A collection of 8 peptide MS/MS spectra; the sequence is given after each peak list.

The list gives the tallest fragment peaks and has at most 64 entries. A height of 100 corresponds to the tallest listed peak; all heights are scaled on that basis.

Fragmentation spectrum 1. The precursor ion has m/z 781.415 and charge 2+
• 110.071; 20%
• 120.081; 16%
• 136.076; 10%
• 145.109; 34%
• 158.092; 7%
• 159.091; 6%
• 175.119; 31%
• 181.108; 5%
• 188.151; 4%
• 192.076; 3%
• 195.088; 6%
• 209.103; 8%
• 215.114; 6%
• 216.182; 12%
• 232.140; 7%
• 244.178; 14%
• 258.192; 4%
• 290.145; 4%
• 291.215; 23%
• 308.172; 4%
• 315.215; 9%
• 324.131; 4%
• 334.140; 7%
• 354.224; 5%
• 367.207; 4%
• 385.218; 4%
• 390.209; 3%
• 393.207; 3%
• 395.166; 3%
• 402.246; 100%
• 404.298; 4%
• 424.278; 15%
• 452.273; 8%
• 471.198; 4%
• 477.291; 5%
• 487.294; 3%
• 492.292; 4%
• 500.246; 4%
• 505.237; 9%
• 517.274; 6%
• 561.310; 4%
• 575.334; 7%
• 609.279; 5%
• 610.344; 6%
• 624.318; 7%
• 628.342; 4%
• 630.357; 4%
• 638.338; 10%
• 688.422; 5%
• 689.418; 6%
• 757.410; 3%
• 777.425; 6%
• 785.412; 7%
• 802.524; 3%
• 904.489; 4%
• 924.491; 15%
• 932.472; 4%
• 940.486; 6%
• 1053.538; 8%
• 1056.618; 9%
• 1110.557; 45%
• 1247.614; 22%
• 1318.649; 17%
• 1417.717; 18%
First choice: (itraq4)-VAHGEFFIDGLGR
Assignment confidence: almost certain, 99%
Other possibilities: none close
Explained intensity: 75%
Order taken from the database: G10-L11
Identified fragments:
402.246 → y4
1110.557 → y10
145.109 → tag ion
175.119 → y1
1247.614 → y11
110.071 → Imm-H
1318.649 → y12
120.081 → Imm-F
424.278 → a3
924.491 → y8
244.178 → b1
216.182 → a1
638.338 → b5
315.215 → b2
209.103 → internal AH
452.273 → b3
1053.538 → y9
624.318 → y11++
232.140 → y2
785.412 → b6
158.092 → y1-NH3
334.140 → internal GEF
195.088 → internal HG
215.114 → y2-NH3
777.425 → y7
517.274 → y5
610.344 → a5
181.108 → internal AH-CO
385.218 → y4-NH3
932.472 → b7
324.131 → internal HGE
471.198 → internal HGEF
630.357 → y6
500.246 → y5-NH3
393.207 → b6++
395.166 → internal AHGE
757.410 → a6

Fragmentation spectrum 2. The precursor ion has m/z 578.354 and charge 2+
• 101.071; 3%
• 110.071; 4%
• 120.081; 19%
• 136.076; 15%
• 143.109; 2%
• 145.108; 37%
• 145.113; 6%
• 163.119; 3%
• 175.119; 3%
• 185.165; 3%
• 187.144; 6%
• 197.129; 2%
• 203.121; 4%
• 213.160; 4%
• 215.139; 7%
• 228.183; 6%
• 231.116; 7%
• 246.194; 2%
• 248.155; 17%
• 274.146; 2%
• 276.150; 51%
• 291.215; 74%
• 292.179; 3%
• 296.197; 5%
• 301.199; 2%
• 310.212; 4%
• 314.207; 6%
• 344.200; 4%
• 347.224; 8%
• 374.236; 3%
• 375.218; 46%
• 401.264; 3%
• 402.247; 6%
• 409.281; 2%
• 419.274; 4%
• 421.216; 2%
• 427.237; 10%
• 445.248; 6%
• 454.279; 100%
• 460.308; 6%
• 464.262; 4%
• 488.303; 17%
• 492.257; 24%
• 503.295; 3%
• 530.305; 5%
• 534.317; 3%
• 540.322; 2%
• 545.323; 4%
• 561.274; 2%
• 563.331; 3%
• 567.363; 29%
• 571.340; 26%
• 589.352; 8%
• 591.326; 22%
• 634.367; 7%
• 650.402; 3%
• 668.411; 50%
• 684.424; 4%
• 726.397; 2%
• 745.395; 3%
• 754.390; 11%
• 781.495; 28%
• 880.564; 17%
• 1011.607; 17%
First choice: (itraq4)-MVITIYK(itraq4)
Assignment confidence: almost certain, 99%
Other possibilities: none close
Explained intensity: 72%
Order taken from the database: none
Identified fragments:
454.279 → y2
291.215 → y1
276.150 → b1
668.411 → y4
375.218 → b2
145.108 → tag ion
567.363 → y3
781.495 → y5
571.340 → b4-H2O
488.303 → b3
880.564 → y6
248.155 → a1
136.076 → Imm-Y
347.224 → a2
589.352 → b4
215.139 → internal IT
460.308 → a3
314.207 → internal VIT
187.144 → internal IT-CO
296.197 → internal VIT-H2O
684.424 → b5-H2O
213.160 → internal VI
185.165 → internal VI-CO
650.402 → y4-H2O
197.129 → internal IT-H2O

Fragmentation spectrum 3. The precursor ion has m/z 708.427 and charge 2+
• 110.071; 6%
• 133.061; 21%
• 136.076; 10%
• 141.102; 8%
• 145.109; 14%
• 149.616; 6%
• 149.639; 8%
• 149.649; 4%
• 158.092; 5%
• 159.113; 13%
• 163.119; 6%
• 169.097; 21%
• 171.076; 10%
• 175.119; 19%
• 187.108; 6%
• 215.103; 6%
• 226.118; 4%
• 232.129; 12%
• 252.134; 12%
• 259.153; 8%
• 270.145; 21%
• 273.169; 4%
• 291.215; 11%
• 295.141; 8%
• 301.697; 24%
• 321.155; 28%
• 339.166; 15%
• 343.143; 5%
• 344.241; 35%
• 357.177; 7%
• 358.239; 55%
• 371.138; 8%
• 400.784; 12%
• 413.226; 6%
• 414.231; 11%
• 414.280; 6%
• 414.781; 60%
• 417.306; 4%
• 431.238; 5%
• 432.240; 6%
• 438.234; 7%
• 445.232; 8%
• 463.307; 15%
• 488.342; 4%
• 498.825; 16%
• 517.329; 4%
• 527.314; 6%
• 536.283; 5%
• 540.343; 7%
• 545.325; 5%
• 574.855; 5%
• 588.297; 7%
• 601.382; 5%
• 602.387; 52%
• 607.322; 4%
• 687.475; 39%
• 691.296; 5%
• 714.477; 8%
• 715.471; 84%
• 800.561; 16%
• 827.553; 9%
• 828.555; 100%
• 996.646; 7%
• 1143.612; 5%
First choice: (itraq4)-K(itraq4)ANILPATSVN
Assignment confidence: almost certain, 99%
Other possibilities: none close
Explained intensity: 58%
Order taken from the database: T8-S9
Identified fragments:
828.555 → b5
715.471 → b4
414.781 → b5++
602.387 → b3
687.475 → a4
270.145 → internal PAT
169.097 → internal PA
133.061 → y1
498.825 → b7++
800.561 → a5
463.307 → b6++
145.109 → tag ion
159.113 → internal SV-CO
232.129 → y2
252.134 → internal PAT-H2O
141.102 → internal PA-CO
996.646 → b7
540.343 → b8-H2O++
588.297 → y6
357.177 → internal PATS
187.108 → internal SV
215.103 → y2-NH3
417.306 → b1
488.342 → b2

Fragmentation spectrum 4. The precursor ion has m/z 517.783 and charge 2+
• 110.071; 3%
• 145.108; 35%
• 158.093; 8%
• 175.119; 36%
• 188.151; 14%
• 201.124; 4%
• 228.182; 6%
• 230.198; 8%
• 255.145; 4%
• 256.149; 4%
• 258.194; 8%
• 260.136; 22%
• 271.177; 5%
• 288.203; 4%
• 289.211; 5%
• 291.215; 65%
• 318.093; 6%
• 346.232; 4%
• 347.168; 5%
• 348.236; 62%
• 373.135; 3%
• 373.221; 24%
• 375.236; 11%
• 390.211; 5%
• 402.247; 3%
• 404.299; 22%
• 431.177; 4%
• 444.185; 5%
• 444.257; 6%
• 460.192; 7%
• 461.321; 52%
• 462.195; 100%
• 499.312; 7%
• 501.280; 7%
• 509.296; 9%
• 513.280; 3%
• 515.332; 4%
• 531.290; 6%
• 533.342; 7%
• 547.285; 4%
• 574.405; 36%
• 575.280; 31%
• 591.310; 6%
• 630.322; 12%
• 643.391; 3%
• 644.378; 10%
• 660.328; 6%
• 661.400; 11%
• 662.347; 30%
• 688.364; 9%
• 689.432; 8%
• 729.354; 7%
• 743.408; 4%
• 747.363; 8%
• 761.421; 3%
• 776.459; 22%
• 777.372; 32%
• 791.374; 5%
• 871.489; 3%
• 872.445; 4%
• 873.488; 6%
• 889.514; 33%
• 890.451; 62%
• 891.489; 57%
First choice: (itraq4)-LDASESLR
Assignment confidence: almost certain, 99%
Other possibilities: none close
Explained intensity: 24%
Order taken from the database: none
Identified fragments:
175.119 → y1
145.108 → tag ion
777.372 → y7
662.347 → y6
373.221 → b2
375.236 → y3
258.194 → b1
747.363 → b6
230.198 → a1
158.093 → y1-NH3
729.354 → b6-H2O
591.310 → y5
444.257 → b3
660.328 → b5
531.290 → b4
271.177 → y2-NH3
288.203 → y2
513.280 → b4-H2O

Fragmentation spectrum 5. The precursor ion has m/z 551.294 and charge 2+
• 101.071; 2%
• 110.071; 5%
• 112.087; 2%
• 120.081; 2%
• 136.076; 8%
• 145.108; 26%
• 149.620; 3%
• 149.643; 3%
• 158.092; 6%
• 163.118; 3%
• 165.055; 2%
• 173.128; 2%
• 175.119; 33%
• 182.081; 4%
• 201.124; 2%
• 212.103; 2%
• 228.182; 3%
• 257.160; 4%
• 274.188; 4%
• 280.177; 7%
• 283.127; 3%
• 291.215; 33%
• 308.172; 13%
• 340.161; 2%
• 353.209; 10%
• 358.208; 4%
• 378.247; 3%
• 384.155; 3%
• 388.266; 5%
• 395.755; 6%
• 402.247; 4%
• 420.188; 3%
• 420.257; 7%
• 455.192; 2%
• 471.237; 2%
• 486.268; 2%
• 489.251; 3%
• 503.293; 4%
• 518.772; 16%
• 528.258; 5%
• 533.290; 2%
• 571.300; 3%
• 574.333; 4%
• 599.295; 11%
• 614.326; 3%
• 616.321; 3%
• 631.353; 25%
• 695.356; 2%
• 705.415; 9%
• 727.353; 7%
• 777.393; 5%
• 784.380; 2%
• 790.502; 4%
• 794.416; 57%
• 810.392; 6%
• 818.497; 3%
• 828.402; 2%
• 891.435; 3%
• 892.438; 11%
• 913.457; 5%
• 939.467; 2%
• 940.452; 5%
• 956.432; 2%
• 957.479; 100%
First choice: (itraq4)-YYGAQTVR
Assignment confidence: almost certain, 99%
Other possibilities: none close
Explained intensity: 47%
Order taken from the database: none
Identified fragments:
794.416 → y7
175.119 → y1
145.108 → tag ion
631.353 → y6
308.172 → b1
599.295 → b4
136.076 → Imm-Y
727.353 → b5
280.177 → a1
158.092 → y1-NH3
810.392 → b6-H2O
777.393 → y7-NH3
528.258 → b3
274.188 → y2
358.208 → y3-NH3
574.333 → y5
503.293 → y4
257.160 → y2-NH3
571.300 → a4
614.326 → y6-NH3
420.188 → internal YGAQ
101.071 → Imm-Q
828.402 → b6
112.087 → Imm-R-NH3
486.268 → y4-NH3
471.237 → b2

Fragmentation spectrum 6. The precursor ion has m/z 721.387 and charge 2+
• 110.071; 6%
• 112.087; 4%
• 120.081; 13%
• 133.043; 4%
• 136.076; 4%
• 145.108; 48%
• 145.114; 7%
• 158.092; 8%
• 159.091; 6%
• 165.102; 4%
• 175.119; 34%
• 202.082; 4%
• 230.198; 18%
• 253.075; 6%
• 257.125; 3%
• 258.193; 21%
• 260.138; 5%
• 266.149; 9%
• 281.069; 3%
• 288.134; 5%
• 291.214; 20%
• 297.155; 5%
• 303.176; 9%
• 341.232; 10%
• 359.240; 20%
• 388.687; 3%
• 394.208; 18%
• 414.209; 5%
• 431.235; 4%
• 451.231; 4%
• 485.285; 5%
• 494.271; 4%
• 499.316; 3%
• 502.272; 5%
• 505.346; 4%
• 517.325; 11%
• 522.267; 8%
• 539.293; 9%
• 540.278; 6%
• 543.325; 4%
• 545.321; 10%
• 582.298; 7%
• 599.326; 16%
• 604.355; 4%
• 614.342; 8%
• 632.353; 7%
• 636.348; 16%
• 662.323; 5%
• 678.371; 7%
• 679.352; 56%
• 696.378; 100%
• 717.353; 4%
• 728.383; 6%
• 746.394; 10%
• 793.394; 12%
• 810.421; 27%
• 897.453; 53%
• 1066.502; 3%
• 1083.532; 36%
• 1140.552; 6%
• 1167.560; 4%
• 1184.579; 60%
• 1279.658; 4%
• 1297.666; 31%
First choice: (itraq4)-ITWSNPPAQGAR
Assignment confidence: almost certain, 99%
Other possibilities: none close
Explained intensity: 79%
Order taken from the database: G10-A11
Identified fragments:
696.378 → y7
1184.579 → y11
679.352 → y7-NH3
897.453 → y9
145.108 → tag ion
1083.532 → y10
175.119 → y1
810.421 → y8
258.193 → b1
359.240 → b2
230.198 → a1
394.208 → internal PPAQ
599.326 → y6
793.394 → y8-NH3
517.325 → a3
746.394 → b5
545.321 → b3
341.232 → b2-H2O
266.149 → internal PPA
303.176 → y3
614.342 → b4-H2O
522.267 → internal PPAQGA
158.092 → y1-NH3
582.298 → y6-NH3
632.353 → b4
159.091 → Imm-W
728.383 → b5-H2O
297.155 → internal PAQ
288.134 → internal TW
260.138 → internal TW-CO
414.209 → y4-NH3
502.272 → y5
431.235 → y4
604.355 → a4
451.231 → internal PPAQG
202.082 → internal SN
112.087 → Imm-R-NH3
1167.560 → y11-NH3
1066.502 → y10-NH3
257.125 → internal AQG

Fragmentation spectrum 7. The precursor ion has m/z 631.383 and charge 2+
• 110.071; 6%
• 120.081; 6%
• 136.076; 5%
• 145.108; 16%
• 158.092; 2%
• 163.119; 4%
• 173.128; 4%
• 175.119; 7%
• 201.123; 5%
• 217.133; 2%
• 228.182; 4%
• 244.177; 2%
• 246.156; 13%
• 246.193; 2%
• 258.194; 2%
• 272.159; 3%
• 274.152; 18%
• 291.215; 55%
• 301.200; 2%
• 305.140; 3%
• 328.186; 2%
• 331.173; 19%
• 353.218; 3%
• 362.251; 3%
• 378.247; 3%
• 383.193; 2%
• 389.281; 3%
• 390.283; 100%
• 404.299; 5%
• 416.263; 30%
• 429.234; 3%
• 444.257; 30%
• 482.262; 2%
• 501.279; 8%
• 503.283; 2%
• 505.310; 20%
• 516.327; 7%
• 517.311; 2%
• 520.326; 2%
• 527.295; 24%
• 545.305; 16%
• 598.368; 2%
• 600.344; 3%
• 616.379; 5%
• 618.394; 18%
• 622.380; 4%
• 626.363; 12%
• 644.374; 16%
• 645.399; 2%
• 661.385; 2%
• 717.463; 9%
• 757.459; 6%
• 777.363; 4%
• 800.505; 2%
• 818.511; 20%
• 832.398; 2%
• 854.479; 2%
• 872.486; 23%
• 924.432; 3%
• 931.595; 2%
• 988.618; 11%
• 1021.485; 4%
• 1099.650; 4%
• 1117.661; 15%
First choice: (itraq4)-EGITVIDVK(itraq4)
Assignment confidence: almost certain, 99%
Other possibilities: none close
Explained intensity: 79%
Order taken from the database: none
Identified fragments:
390.283 → y2
291.215 → y1
416.263 → a3
444.257 → b3
527.295 → b4-H2O
872.486 → b7
505.310 → y3
818.511 → y6
331.173 → b2
618.394 → y4
274.152 → b1
145.108 → tag ion
644.374 → b5
545.305 → b4
246.156 → a1
626.363 → b5-H2O
988.618 → y8
717.463 → y5
757.459 → b6
616.379 → a5
201.123 → internal TV
622.380 → parent-H2O++
173.128 → internal TV-CO
429.234 → internal TVID
272.159 → internal GIT
328.186 → internal VID
517.311 → a4
854.479 → b7-H2O
800.505 → y6-H2O
931.595 → y7

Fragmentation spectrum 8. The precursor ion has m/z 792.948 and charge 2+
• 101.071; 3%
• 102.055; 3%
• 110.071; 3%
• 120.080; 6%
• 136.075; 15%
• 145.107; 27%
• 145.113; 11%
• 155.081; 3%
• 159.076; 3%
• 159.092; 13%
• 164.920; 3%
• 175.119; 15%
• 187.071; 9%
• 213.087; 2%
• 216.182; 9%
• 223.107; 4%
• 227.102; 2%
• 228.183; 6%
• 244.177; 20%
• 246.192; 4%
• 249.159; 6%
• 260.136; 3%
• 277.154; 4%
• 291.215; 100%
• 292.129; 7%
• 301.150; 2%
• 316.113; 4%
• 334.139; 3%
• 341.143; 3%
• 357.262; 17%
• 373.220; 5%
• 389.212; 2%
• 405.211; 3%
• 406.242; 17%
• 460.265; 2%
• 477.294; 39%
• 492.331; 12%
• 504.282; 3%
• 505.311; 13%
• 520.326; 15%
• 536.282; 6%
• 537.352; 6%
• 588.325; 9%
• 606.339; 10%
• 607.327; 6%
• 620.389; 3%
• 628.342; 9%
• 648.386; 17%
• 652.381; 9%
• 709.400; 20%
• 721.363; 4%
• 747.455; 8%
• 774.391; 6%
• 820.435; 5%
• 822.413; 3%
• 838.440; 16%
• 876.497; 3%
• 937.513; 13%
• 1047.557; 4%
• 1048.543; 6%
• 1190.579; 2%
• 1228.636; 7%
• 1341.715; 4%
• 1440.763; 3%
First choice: (itraq4)-VLYQVEGFVDK(itraq4)
Assignment confidence: almost certain, 99%
Other possibilities: none close
Explained intensity: 64%
Order taken from the database: none
Identified fragments:
291.215 → y1
709.400 → y5
244.177 → b1
648.386 → b4
357.262 → b2
406.242 → y2
838.440 → y6
136.075 → Imm-Y
520.326 → b3
937.513 → y7
505.311 → y3
492.331 → a3
216.182 → a1
187.071 → internal EG
652.381 → y4
747.455 → b5
292.129 → internal YQ
1228.636 → y9
249.159 → internal LY-CO
1048.543 → y8-NH3
120.080 → Imm-F
820.435 → y6-H2O
1341.715 → y10
277.154 → internal LY
1047.557 → y8-H2O
159.076 → internal EG-CO
504.282 → internal LYQV
334.139 → internal EGF
101.071 → Imm-Q
620.389 → a4
405.211 → internal LYQ
876.497 → b6
102.055 → Imm-E
389.212 → y2-NH3

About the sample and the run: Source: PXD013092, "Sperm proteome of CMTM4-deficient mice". The sample originates from Mus musculus. Recorded for this sample: material: sperm; itraq mix: Cmtm4 knockout and wild type. enzyme=trypsin. Acquisition was done on Q Exactive.